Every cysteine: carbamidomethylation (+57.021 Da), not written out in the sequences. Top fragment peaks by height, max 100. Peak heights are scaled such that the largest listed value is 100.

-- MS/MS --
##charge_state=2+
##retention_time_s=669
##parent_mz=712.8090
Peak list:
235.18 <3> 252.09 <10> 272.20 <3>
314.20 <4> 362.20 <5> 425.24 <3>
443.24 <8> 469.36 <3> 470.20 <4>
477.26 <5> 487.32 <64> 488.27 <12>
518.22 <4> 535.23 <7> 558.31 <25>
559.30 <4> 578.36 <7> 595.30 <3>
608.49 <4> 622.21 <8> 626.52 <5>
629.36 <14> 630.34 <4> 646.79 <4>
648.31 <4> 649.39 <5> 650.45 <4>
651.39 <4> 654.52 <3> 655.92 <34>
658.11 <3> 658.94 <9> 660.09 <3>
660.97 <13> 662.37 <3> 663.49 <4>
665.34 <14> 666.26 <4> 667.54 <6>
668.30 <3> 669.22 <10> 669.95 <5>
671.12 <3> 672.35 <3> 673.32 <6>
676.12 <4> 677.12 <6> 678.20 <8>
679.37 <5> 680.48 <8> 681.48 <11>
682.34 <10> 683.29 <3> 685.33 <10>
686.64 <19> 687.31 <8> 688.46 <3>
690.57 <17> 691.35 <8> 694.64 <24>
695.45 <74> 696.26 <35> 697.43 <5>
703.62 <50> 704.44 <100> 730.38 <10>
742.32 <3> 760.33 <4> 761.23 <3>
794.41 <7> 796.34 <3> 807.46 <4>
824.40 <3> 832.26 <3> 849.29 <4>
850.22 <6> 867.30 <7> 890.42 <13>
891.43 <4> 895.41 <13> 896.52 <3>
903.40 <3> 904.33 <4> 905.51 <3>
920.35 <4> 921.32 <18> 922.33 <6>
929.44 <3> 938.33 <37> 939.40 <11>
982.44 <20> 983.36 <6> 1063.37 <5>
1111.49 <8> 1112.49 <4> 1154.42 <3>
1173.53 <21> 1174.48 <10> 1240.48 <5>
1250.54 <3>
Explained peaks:
ion	m/z
y3	362.20
y4	477.26
y5	578.36
y6	665.34
y7	794.41
y8	895.41
y9	982.44
y10	1111.49
y11	1240.48
y12(2+)	669.22
b3	314.20
b4	443.24
b7	760.33
b10	1063.37
y6-17	648.31
b4-18	425.24
b7-18	742.32
prec-18(2+)	703.62
y6 isotope	666.26
y8 isotope	896.52
y9 isotope	983.36
y10 isotope	1112.49
Matches: {"SPEESTESTDSQK": "near certain, 99%"}
Modified residues: none | Chemical formula: C55H89N15O29 | Cleavages seen: 10 of 12 | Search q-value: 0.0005 | Measured neutral mass: 1423.603 Da

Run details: Conditions of this sample: run type: standard; material: synthetic tryptic peptide pool. Measured on Orbitrap Fusion ETD (CID). Fragment m/z values are accurate only to about 0.5. Material: synthetic peptides.